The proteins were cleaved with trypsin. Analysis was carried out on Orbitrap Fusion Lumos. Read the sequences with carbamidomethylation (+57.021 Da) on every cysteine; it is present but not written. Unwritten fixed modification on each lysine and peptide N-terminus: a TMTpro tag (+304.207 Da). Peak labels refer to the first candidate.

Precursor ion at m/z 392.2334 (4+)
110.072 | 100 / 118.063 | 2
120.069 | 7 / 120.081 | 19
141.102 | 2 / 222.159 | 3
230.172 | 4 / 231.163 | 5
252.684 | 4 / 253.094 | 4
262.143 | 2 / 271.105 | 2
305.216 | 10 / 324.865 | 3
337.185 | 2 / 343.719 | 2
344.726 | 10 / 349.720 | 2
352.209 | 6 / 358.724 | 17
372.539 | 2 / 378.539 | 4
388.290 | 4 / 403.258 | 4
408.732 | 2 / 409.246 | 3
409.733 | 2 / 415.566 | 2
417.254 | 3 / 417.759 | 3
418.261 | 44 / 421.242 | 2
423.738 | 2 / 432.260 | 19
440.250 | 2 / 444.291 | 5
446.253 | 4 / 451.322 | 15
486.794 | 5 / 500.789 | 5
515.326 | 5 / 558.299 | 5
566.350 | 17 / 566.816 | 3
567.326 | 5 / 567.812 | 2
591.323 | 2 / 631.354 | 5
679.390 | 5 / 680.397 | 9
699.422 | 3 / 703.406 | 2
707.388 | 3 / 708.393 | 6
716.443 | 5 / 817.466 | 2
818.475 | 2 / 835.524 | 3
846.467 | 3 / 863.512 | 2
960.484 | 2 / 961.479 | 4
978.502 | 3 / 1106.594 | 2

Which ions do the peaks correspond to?
451.322,y_1 +K
566.350,y_2 +D
703.406,y_3 +H
352.209,y_3++
231.163,b_1++ +R
716.443,b_4 +APS
358.724,b_4++
863.512,b_5 +F
432.260,b_5++
500.789,b_6++ +H
558.299,b_7++ +D
372.539,b_7+++
515.326,b_2-NH3
349.720,b_4-H2O++
253.094,int HD
110.072,immonium H
120.081,immonium F
305.216,tag ion

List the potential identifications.
- RAPSFHDK (prob. 0.99)

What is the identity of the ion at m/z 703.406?
m/z 703.406 is identified as y_3, representing the last 3 residues (HDK), charge 1+.